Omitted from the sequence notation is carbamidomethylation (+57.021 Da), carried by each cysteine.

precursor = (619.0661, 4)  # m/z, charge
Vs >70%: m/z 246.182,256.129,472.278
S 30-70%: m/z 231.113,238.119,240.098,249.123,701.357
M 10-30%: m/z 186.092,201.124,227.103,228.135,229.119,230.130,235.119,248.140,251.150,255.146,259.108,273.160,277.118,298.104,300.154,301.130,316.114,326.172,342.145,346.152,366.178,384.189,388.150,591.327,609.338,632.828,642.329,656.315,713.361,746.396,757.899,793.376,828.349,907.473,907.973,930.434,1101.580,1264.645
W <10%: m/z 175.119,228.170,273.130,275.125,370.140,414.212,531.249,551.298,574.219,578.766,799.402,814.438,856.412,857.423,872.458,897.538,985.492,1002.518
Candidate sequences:
1) [+27.9949]-VQQFEADLLHYVQQHHPEVK, 80%
Precursor neutral mass: 2472.235 Da
Interpreted peaks: y4 472.278, y2 246.182, b2 256.129, b2-H2O 238.119, int. FE-CO 249.123, y11²⁺ 701.357, int. PE 227.103, int. FE 277.118, y5 609.338, a2 228.135, b3-H2O 366.178, int. PEV 326.172, y15²⁺+i 907.973, y10 1264.645, y5-H2O 591.327, int. HY 301.130, y15²⁺ 907.473, int. DL-CO 201.124, y9 1101.580, int. FE-H2O 259.108, y6 746.396, int. DL 229.119, y10²⁺ 632.828, int. ADL 300.154, b7-H2O 828.349, int. HP 235.119, b3 384.189, int. LH 251.150, int. EAD-H2O 298.104, int. EAD 316.114, y12²⁺ 757.899, y8-NH3 985.492, int. HH 275.125, y8 1002.518, y7-NH3 857.423, y13²⁺ 814.438, y2-H2O 228.170, int. LHY 414.212, y9²⁺ 551.298

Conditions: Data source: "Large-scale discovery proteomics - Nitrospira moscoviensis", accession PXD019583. Derived from Nitrospira moscoviensis. The peptides come from proteins digested with trypsin. The instrument was Q Exactive.